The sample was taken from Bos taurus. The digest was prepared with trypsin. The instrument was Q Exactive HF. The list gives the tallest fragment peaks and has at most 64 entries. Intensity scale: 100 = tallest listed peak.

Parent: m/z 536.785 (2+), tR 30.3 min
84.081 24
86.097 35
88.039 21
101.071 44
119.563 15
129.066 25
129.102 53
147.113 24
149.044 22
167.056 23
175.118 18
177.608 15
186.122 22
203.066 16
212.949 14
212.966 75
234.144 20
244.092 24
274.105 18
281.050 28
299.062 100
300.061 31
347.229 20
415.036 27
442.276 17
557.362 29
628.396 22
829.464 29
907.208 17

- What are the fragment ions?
  147.113	y1 +K
234.144	y2 +S
347.229	y3 +L
557.362	y5 +PI
628.396	y6 +A
829.464	y8 +SN
129.066	b2 +GA
244.092	b3 +D
129.102	y1-H2O
101.071	a2
274.105	internal ADS
84.081	Imm-K-NH3
86.097	Imm-L/I
88.039	Imm-D

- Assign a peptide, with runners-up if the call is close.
  - GADSNAPILSK (99%)